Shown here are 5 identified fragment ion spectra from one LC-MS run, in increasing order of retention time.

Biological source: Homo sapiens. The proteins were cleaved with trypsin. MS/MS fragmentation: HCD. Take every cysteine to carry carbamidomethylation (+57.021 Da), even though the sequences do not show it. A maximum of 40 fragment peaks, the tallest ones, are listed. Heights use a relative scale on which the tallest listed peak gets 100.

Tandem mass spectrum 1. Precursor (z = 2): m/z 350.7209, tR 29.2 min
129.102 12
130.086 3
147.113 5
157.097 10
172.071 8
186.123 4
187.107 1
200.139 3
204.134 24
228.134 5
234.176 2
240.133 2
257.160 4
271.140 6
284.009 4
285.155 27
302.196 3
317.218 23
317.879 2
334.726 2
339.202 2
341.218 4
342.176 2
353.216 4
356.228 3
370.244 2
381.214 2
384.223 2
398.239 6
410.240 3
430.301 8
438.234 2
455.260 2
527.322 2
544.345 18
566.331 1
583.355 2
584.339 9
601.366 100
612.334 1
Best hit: VGNLLGK (prob. 99%)
Modified residues: none
Molecular formula: C31H57N9O9
From protein: Serine/threonine-protein kinase PLK4 (PLK4, O00444)
Location: 14-20
What each peak is:
a2 129.102
y1-NH3 130.086
y1 147.113
b2 157.097
internal GN 172.071
y2-H2O 186.123
y2-NH3 187.107
internal NL-CO 200.139
y2 204.134
internal NL 228.134
b3 271.140
internal GNL 285.155
y3 317.218
internal NLL 341.218
a4 356.228
b4 384.223
internal GNLL 398.239
y4 430.301
y5-NH3 527.322
y5 544.345
y6-NH3 584.339
y6 601.366

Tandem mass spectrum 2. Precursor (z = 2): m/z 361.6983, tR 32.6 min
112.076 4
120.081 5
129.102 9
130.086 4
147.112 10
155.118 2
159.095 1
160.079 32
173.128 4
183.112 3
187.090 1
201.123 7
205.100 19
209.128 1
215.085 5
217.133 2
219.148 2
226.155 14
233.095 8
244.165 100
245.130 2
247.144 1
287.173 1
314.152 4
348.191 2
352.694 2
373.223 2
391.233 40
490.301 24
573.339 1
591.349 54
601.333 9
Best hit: MTVFPK (prob. 99%)
Modified residues: none
Molecular formula: C34H55N7O8S
From protein: Serine/threonine-protein kinase PLK4 (PLK4, O00444)
Location: 322-327
What each peak is:
Imm-F 120.081
y1-H2O 129.102
y1-NH3 130.086
y1 147.112
internal TV-CO 173.128
internal TV-H2O 183.112
internal TV 201.123
a2 205.100
b2-H2O 215.085
internal FP-CO 217.133
internal VF-CO 219.148
y2-H2O 226.155
b2 233.095
y2 244.165
internal FP 245.130
internal VF 247.144
y5-H2O²⁺ 287.173
b3-H2O 314.152
internal TVF 348.191
p-H2O²⁺ 352.694
y3-H2O 373.223
y3 391.233
y4 490.301
y5-H2O 573.339
y5 591.349

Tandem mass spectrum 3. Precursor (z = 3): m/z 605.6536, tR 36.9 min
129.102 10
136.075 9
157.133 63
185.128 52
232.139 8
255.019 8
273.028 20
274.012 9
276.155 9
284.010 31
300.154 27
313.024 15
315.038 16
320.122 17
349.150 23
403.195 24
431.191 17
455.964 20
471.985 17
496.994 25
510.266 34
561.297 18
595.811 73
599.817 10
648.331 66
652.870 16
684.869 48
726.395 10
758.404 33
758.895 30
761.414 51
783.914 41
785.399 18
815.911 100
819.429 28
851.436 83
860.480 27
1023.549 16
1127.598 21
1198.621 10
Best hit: IADFGLATQLKM[+15.9949]PHEK (prob. 99%)
Modified residues: oxidation on M12
Molecular formula: C81H131N21O24S
From protein: Serine/threonine-protein kinase PLK4 (PLK4, O00444)
Location: 152-167
What each peak is:
y1-H2O 129.102
a2 157.133
b2 185.128
y2 276.155
b3 300.154
internal DFG 320.122
y4 510.266
y10²⁺ 599.817
y12-CH4SO²⁺ 652.870
y12²⁺ 684.869
y13²⁺ 758.404
y14-CH4SO²⁺ 783.914
y6 785.399
y14²⁺ 815.911
y15²⁺ 851.436
y9 1127.598
y10 1198.621

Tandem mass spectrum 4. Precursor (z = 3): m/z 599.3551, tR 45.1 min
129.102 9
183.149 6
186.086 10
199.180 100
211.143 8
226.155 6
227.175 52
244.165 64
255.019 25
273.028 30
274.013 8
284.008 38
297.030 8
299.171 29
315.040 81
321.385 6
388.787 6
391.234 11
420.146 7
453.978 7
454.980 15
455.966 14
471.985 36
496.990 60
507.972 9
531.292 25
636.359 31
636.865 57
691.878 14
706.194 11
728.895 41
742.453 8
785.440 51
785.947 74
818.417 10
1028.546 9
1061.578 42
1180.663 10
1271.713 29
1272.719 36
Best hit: LLIGQPLPNKMTVFPK (prob. 90%)
Modified residues: none
Molecular formula: C85H142N20O20S
From protein: Serine/threonine-protein kinase PLK4 (PLK4, O00444)
Location: 312-327
What each peak is:
y1-H2O 129.102
internal PL-CO 183.149
internal GQ 186.086
a2 199.180
internal PL 211.143
y2-H2O 226.155
b2 227.175
y2 244.165
internal IGQ 299.171
y3 391.234
y9²⁺ 531.292
y11²⁺ 636.359
y12-NH3²⁺ 691.878
y13²⁺ 728.895
y14²⁺ 785.440
y14²⁺ iso1 785.947
y9 1061.578
y11 1271.713
y11 iso1 1272.719

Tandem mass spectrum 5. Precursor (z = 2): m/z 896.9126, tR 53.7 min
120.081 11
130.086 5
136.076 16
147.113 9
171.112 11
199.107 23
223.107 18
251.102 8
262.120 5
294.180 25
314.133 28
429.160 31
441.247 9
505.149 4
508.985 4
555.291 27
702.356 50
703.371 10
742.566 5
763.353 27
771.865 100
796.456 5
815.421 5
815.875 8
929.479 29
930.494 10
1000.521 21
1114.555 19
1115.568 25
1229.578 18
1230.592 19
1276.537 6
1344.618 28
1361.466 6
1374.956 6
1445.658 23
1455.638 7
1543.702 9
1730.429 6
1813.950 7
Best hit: YSPTDN[+0.9840]NANIFNFFK (prob. 90%) / YSPTDNN[+0.9840]ANIFNFFK (prob. 5%)
Localization is not certain.
Modified residues: deamidation on N6
Molecular formula: C83H113N19O26
From protein: Serine/threonine-protein kinase PLK4 (PLK4, O00444)
Location: 420-434
What each peak is, taking the likeliest candidate:
Imm-F 120.081
y1-NH3 130.086
Imm-Y 136.076
y1 147.113
internal PT-CO 171.112
internal PT 199.107
a2 223.107
b2 251.102
y2 294.180
internal PTD 314.133
internal PTDN[+0.9840] 429.160
y3 441.247
y4 555.291
y5 702.356
y13-NH3²⁺ 763.353
y13²⁺ 771.865
y7 929.479
y8 1000.521
y9 1114.555
y10 1229.578
y10 iso1 1230.592
y11 1344.618
y12 1445.658